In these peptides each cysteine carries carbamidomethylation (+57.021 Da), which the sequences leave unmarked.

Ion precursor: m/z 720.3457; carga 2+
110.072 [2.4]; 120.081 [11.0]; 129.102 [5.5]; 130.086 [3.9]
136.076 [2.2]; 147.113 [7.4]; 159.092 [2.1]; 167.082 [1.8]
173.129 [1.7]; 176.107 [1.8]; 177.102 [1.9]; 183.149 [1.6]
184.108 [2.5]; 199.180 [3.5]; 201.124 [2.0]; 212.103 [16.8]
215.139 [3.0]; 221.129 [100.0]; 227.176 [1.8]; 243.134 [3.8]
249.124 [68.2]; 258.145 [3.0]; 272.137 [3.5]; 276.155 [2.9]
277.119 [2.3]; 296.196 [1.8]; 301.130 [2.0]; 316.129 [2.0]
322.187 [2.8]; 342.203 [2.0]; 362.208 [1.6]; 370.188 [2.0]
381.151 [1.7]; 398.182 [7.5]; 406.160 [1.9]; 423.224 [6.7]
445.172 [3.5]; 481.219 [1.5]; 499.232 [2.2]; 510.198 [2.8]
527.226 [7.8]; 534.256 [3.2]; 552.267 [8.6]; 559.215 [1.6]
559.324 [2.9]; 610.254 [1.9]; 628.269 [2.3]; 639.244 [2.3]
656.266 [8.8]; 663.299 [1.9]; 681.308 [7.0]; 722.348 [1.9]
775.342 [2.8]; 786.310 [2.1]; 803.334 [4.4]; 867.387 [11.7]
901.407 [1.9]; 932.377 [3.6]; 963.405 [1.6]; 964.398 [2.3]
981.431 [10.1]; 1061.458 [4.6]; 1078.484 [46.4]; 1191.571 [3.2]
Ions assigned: Imm-F = 120.081, y1-H2O+ = 129.102, y1-NH3+ = 130.086, y1+ = 147.113, Imm-W = 159.092, int PN-CO = 184.108, int PN = 212.103, a2+ = 221.129, b2+ = 249.124, y2-H2O+ = 258.145, y2+ = 276.155, int EF = 277.119, int NW = 301.130, int WE = 316.129, b3+ = 362.208, int PNW = 398.182, int EEF = 406.160, y3+ = 423.224, int WEE = 445.172, int PNWE = 527.226, y4-H2O+ = 534.256, y4+ = 552.267, int NWEE = 559.215, int PNWEE = 656.266, y5-H2O+ = 663.299, y5+ = 681.308, int PNWEEF = 803.334, y6+ = 867.387, y7-NH3+ = 964.398, y7+ = 981.431, y8-NH3+ = 1061.458, y8+ = 1078.484, y9+ = 1191.571
Peptide candidates:
1. TFIPNWEEFEK (0.99)
Mods: none | Mass error: -0.0 ppm | Explained intensity: 84% | Bonds covered: 9 of 10

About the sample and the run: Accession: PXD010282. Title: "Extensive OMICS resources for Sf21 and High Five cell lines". The study covers Spodoptera frugiperda and Trichoplusia ni. Recorded for this sample: strain: Sf21; material: cells; extract: tryptic peptides, high pH reversed-phase prefractionated; method: MaxQuant Andromeda peak list, HCD FTMS. The peptides come from proteins digested with trypsin. Fragment m/z values are singly charged equivalents where a charge could be assigned, and as recorded otherwise.